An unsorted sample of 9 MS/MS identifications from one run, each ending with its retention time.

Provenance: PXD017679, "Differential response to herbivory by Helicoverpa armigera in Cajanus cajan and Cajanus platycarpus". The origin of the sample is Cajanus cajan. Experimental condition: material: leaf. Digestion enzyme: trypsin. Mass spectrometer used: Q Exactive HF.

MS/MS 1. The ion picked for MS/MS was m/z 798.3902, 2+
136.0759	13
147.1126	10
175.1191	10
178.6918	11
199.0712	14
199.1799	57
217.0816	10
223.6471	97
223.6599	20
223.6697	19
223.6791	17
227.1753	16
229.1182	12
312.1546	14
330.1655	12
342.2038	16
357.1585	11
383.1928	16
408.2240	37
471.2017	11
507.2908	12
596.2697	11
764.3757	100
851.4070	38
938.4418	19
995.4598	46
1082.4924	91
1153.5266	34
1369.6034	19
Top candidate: ILDTASGSSPC[Carbamidomethyl]VNFK [firm, 99%]
Peak assignments: 764.38 [y6] | 1082.49 [y10] | 199.18 [a2] | 995.46 [y9] | 851.41 [y7] | 408.22 [y3] | 1153.53 [y11] | 938.44 [y8] | 1369.60 [y13] | 227.18 [b2] | 342.20 [b3] | 199.07 [DT-H2O internal] | 312.15 [LDT-H2O internal] | 507.29 [y4] | 330.17 [LDT internal] | 229.12 [LD internal] | 357.16 [PC[Carbamidomethyl]V internal] | 471.20 [PC[Carbamidomethyl]VN internal] | 217.08 [DT internal] | 147.11 [y1]
Retention time: 59.5 min

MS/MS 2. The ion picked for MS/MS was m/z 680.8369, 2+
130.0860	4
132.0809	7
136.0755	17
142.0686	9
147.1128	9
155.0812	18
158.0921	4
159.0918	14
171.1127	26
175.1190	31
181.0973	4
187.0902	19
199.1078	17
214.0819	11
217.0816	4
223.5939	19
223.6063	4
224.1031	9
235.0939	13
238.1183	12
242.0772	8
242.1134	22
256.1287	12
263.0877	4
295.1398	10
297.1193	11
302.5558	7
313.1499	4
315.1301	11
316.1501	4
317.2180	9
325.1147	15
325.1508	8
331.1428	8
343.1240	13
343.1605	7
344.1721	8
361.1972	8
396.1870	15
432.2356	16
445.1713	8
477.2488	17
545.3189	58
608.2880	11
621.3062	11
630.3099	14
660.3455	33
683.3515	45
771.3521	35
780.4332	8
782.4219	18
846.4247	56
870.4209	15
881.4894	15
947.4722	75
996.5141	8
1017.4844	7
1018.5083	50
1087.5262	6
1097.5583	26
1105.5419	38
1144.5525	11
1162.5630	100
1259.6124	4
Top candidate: TPGSATWDLAWR [firm, 99%]
Peak assignments: 1162.56 [y10] | 947.47 [y7] | 545.32 [y4] | 846.42 [y6] | 1018.51 [y8] | 1105.54 [y9] | 660.35 [y5] | 175.12 [y1] | 171.11 [a2] | 242.11 [PGS internal] | 155.08 [PG internal] | 199.11 [b2] | 432.24 [y3] | 396.19 [b5-H2O] | 159.09 [imm(W)] | 630.31 [y11^2+] | 238.12 [b3-H2O] | 256.13 [b3] | 621.31 [y11-H2O^2+] | 1144.55 [y10-H2O] | 224.10 [PGS-H2O internal] | 361.20 [y2] | 344.17 [y2-NH3] | 325.15 [b4-H2O] | 343.16 [b4] | 1087.53 [y9-H2O] | 158.09 [y1-NH3] | 1259.61 [y11] | 313.15 [PGSA internal] | 181.10 [b2-H2O]
Retention time: 80.3 min

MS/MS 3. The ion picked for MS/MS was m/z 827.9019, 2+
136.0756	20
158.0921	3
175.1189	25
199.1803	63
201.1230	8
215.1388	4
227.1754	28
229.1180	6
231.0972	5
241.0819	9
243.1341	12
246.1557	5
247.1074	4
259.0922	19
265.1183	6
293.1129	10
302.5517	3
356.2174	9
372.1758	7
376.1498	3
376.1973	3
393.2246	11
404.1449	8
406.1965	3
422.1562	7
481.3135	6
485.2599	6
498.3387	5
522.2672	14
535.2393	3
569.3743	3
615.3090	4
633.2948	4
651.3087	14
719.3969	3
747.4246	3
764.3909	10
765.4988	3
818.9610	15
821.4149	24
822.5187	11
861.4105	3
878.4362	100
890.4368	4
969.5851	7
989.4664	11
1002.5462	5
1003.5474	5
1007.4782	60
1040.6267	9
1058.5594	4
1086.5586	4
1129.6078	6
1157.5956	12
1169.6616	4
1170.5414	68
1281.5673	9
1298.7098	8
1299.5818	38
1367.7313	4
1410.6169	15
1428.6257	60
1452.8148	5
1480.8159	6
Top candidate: LIEEYEGGLEEFAR [firm, 99%]
Peak assignments: 878.44 [y8] | 1170.54 [y10] | 199.18 [a2] | 1007.48 [y9] | 1428.63 [y12] | 1299.58 [y11] | 227.18 [b2] | 175.12 [y1] | 821.41 [y7] | 136.08 [imm(Y)] | 259.09 [EE internal] | 1410.62 [y12-H2O] | 522.27 [y4] | 651.31 [y5] | 243.13 [IE internal] | 989.47 [y9-H2O] | 393.22 [y3] | 293.11 [EY internal] | 764.39 [y6] | 356.22 [b3] | 241.08 [EE-H2O internal] | 1281.57 [y11-H2O] | 404.14 [EEY-H2O internal] | 422.16 [EEY internal] | 372.18 [IEE internal] | 485.26 [b4] | 265.12 [EY-CO internal] | 231.10 [EE-CO internal] | 246.16 [y2] | 215.14 [IE-CO internal] | 633.29 [y5-H2O] | 535.24 [IEEY internal] | 158.09 [y1-NH3] | 861.41 [y8-NH3] | 376.20 [y3-NH3]
Likely also present: ISREEAFGPVAPLLR, charge 2, m/z 827.97; its peaks: 201.12 [b2] | 498.34 [y4] | 569.37 [y5] | 615.31 [b5] | 765.50 [y7] | 822.52 [y8] | 890.44 [b8] | 969.59 [y9] | 1040.63 [y10] | 1086.56 [b10] | 1157.60 [b11] | 1169.66 [y11] | 1298.71 [y12] | 1367.73 [b13] | 1480.82 [b14]
Retention time: 79.6 min

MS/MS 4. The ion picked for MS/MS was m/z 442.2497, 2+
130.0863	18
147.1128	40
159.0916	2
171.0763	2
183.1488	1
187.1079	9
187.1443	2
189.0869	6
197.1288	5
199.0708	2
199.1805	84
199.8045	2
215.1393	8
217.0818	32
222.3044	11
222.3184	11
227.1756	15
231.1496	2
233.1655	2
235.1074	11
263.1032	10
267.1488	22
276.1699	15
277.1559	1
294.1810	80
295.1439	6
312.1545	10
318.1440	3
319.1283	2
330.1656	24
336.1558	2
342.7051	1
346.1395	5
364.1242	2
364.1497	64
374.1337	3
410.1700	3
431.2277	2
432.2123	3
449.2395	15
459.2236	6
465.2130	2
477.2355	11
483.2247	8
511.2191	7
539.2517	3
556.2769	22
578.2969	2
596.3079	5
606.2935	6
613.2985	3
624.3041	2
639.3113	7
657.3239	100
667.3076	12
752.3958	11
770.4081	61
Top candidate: ILTDFFK [firm, 98%]
Peak assignments: 657.32 [y5] | 199.18 [a2] | 294.18 [y2] | 364.15 [TDF internal] | 770.41 [y6] | 147.11 [y1] | 217.08 [TD internal] | 330.17 [LTD internal] | 556.28 [y4] | 267.15 [FF-CO internal] | 130.09 [y1-NH3] | 276.17 [y2-H2O] | 227.18 [b2] | 752.40 [y6-H2O] | 235.11 [DF-CO internal] | 477.24 [LTDF internal] | 312.15 [LTD-H2O internal] | 263.10 [DF internal] | 215.14 [LT internal] | 511.22 [TDFF internal] | 639.31 [y5-H2O] | 295.14 [FF internal] | 189.09 [TD-CO internal] | 346.14 [TDF-H2O internal] | 197.13 [LT-H2O internal] | 539.25 [y4-NH3] | 410.17 [DFF internal] | 187.14 [LT-CO internal] | 199.07 [TD-H2O internal] | 277.16 [y2-NH3]
Retention time: 80.8 min

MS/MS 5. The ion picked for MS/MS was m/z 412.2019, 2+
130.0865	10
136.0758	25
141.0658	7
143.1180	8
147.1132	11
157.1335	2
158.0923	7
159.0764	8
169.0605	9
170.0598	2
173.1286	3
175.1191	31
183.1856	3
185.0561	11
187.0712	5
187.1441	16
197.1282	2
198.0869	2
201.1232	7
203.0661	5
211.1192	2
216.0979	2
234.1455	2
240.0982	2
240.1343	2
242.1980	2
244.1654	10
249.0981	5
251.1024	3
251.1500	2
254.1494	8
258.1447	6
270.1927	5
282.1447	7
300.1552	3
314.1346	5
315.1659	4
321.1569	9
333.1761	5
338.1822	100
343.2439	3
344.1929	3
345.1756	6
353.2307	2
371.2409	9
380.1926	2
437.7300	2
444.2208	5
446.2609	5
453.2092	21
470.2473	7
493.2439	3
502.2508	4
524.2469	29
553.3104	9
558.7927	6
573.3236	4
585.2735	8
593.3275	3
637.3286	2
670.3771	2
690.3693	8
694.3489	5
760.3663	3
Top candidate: EGLADYR [firm, 99%]
Peak assignments: 338.18 [y2] | 175.12 [y1] | 524.25 [y4] | 136.08 [imm(Y)] | 453.21 [y3] | 169.06 [b2-H2O] | 321.16 [y2-NH3] | 159.08 [a2] | 158.09 [y1-NH3] | 282.14 [b3-H2O] | 187.07 [b2] | 694.35 [y6] | 300.16 [b3] | 637.33 [y5]
Retention time: 37.3 min

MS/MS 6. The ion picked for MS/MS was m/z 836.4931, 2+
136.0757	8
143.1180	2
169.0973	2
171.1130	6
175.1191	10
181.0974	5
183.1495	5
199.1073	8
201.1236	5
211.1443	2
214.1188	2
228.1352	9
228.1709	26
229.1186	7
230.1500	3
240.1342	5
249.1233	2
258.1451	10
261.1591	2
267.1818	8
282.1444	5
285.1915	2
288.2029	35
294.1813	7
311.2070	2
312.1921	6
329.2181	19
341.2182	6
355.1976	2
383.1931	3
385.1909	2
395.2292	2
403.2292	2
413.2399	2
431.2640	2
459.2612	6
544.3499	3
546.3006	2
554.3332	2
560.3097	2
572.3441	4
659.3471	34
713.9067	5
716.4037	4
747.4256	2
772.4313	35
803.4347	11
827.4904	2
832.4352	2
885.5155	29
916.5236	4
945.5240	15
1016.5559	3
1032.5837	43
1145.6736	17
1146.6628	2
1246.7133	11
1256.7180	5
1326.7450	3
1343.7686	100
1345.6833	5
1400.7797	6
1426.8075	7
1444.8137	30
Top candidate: VKTPTLFLLGAQDLR [firm, 99%]
Peak assignments: 1343.77 [y12] | 1032.58 [y9] | 772.43 [y7] | 288.20 [y2] | 659.35 [y6] | 1444.81 [y13] | 885.52 [y8] | 228.17 [b2] | 329.22 [b3] | 1145.67 [y10] | 1246.71 [y11] | 175.12 [y1] | 199.11 [TP internal] | 1426.81 [y13-H2O] | 229.12 [DL internal] | 459.26 [PTLF internal] | 312.19 [b3-NH3] | 171.11 [LG internal] | 181.10 [TP-H2O internal] | 201.12 [DL-CO internal] | 713.91 [y13-H2O^2+] | 572.34 [PTLFL internal] | 1326.75 [y12-NH3] | 230.15 [KT internal] | 403.23 [y3] | 431.26 [FLLG internal] | 211.14 [b2-NH3] | 261.16 [LF internal] | 143.12 [LG-CO internal] | 827.49 [precursor-H2O^2+] | 311.21 [b3-H2O] | 413.24 [TPTL internal]
Retention time: 91.7 min

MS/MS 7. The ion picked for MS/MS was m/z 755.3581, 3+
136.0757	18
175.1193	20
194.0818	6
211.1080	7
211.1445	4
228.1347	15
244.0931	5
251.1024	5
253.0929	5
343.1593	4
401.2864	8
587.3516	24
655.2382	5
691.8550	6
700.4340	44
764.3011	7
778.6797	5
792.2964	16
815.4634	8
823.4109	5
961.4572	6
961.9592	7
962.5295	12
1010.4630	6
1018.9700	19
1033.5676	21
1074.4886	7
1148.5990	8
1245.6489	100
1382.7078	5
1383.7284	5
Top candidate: VQDYNFDHPDAFDIGELLR [firm, 99%]
Peak assignments: 1245.65 [y11] | 700.43 [y6] | 587.35 [y5] | 1033.57 [y9] | 175.12 [y1] | 1018.97 [y17^2+] | 136.08 [imm(Y)] | 228.13 [b2] | 962.53 [y8] | 401.29 [y3] | 1148.60 [y10] | 815.46 [y7] | 1074.49 [y18-NH3^2+] | 211.11 [b2-NH3] | 961.96 [y16^2+ M+1] | 1010.46 [y17-NH3^2+] | 691.86 [y12^2+] | 961.46 [y16^2+] | 244.09 [QD internal] | 1382.71 [y12] | 253.09 [DH internal] | 343.16 [b3]
Retention time: 102.2 min

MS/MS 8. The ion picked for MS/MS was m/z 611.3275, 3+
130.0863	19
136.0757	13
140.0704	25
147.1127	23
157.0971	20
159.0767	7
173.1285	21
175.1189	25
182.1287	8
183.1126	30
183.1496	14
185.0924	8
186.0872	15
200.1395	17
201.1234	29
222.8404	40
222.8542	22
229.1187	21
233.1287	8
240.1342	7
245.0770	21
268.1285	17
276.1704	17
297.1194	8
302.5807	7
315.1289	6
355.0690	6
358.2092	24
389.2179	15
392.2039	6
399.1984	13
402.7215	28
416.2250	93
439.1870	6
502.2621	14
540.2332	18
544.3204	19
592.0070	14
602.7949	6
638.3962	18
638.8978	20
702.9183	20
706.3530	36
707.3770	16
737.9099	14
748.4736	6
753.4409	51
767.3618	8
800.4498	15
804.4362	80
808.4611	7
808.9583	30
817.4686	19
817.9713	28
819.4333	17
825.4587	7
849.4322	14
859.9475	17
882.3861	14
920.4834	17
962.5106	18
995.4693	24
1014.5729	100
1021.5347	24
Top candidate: IDEGQFKPIPYKPGSR [firm, 99%]
Peak assignments: 1014.57 [y9] | 416.23 [y4] | 804.44 [y7] | 201.12 [a2] | 402.72 [y7^2+] | 175.12 [y1] | 229.12 [b2] | 544.32 [y5] | 859.95 [y15^2+] | 707.38 [y6] | 389.22 [PYK internal] | 737.91 [y13^2+] | 136.08 [imm(Y)] | 399.20 [y4-NH3] | 297.12 [EGQ-H2O internal] | 315.13 [EGQ internal]
Retention time: 52.4 min

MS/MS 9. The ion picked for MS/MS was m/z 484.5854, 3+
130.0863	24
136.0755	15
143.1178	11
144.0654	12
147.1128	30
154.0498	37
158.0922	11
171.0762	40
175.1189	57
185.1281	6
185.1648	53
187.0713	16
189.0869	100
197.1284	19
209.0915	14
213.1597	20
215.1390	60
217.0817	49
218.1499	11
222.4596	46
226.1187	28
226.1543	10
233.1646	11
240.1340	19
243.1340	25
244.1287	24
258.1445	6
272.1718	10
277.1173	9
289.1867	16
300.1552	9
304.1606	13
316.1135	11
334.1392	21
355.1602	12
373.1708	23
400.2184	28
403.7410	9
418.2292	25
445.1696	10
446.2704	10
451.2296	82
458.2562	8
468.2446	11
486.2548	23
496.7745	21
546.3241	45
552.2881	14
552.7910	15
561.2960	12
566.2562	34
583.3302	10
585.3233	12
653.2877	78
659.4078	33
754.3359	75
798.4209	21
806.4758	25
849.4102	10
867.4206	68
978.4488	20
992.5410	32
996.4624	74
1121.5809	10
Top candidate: VLDKELTSDFER [firm, 99%]
Peak assignments: 451.23 [y3] | 653.29 [y5] | 754.34 [y6] | 996.46 [y8] | 867.42 [y7] | 175.12 [y1] | 185.16 [a2] | 566.26 [y4] | 226.12 [y3^2+] | 373.17 [DKE internal] | 486.25 [LDKE internal] | 213.16 [b2] | 978.45 [y8-H2O] | 304.16 [y2] | 585.32 [b5] | 355.16 [DKE-H2O internal] | 158.09 [y1-NH3] | 849.41 [y7-H2O]
Retention time: 57.1 min